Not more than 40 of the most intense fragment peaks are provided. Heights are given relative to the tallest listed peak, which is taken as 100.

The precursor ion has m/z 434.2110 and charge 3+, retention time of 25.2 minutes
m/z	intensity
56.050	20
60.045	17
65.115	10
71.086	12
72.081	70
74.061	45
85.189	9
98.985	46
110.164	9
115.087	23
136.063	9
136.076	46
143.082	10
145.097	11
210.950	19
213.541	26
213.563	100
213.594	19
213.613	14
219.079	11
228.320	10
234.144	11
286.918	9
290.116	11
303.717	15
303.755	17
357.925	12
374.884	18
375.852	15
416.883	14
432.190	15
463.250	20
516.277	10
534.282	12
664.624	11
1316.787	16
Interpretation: AAM[+15.9949]AAYATATQSK (prob. 99%)
Mods: oxidation on M3 | Theoretical neutral mass: 1299.6129 Da | Precursor error: -1.3 ppm | From protein: Gram-positive cocci surface proteins LPxTG domain-containing protein (R53137_KAKDMLNK_01483, A0ABM9N162) | Species: Fructobacillus tropaeoli | Order not fixed by the main ion series: Y6-T8, T10-Q11
Annotated peaks: 136.076 [Y immonium] | 74.061 [y1++] | 115.087 [a2] | 463.250 [y4] | 60.045 [S immonium] | 432.190 [b5] | 534.282 [y5] | 290.116 [b3] | 234.144 [y2] | 516.277 [y5-H2O] | 143.082 [b2]

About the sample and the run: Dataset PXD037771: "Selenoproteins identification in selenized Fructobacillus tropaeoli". Sample: Fructobacillus tropaeoli. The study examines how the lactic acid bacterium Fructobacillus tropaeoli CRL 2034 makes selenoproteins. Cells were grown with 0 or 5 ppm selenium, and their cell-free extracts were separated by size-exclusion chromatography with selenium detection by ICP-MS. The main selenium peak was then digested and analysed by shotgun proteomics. Cell-free extract separated by SEC (Superdex 200) with ICP-MS detection of Se; main peak collected, reduced (DTT), alkylated (iodoacetamide), trypsin digested on filter; nanoLC C18 90 min gradient, Q Exactive HF MS/MS. Conditions of this sample: strain: CRL 2034; material: cell-free extract; medium: MRSf; time: 24 h growth; extract: size-exclusion chromatography selenium peak fraction, trypsin digest. Proteins were digested with trypsin. The measurements used Q Exactive HF as the mass spectrometer and HCD for fragmentation.